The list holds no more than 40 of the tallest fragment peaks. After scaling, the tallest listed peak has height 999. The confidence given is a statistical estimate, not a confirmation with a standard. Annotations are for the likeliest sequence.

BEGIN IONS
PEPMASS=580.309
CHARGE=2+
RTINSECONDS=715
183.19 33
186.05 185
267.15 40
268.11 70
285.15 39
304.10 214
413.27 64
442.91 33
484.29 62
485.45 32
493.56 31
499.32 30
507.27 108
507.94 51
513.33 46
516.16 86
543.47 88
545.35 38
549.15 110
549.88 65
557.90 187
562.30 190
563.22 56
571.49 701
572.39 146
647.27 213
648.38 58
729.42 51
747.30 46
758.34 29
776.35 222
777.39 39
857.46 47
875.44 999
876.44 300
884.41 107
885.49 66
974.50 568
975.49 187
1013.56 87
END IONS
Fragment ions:
y3 +HEK 413.27
y4 +A 484.29
y5 +Y 647.27
y6 +E 776.35
y7 +V 875.44
y8 +V 974.50
b1 +(+57.02)-K 186.05
b2 +V 285.15
b4 +VE 513.33
b6 +YA 747.30
b7 +H 884.41
b8 +E 1013.56
b8 2+ 507.27
y6-H2O 758.34
y7-H2O 857.46
b2-H2O 267.15
b2-NH3 268.11
b6-H2O 729.42
p-H2O 2+ 571.49
y6 isotope 777.39
y7 isotope 876.44
b7 isotope 885.49
y8 isotope 975.49
Proposed sequence: (+57.02)-KVVEYAHEK, 0.50 / K(+57.02)VVEYAHEK, 0.35
The fragments leave the site open.
Protein: Fructose-bisphosphate aldolase (fba, P67477); Residues: 122-130; Precursor neutral mass: 1158.603 Da

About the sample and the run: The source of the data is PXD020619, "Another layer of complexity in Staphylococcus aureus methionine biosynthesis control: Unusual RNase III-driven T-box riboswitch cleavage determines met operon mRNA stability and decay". Material from Staphylococcus aureus subsp. aureus str. Newman was analysed. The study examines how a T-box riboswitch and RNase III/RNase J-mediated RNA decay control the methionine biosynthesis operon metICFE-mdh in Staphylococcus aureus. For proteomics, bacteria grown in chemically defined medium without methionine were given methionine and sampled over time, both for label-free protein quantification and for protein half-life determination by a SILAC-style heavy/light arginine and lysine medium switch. Glass-bead lysis, TCEP reduction, iodoacetamide alkylation, tryptic in-solution digest, C18 ZipTip desalting; nanoLC (20 cm C18, 180 min acetonitrile gradient) on Orbitrap Elite/Velos Pro, full scan at 60,000 resolution, top-20 CID MS/MS in ion trap. The sample: strain: Newman; material: cells; medium: chemically defined medium without methionine; treatment: methionine addition after methionine deprivation; dose: 10 mM methionine; time: 240 min after methionine addition; method: Orbitrap Elite, label-free. Digested with trypsin. How were the ions fragmented? By CID. The fragment scans are low resolution (about ±0.5 m/z).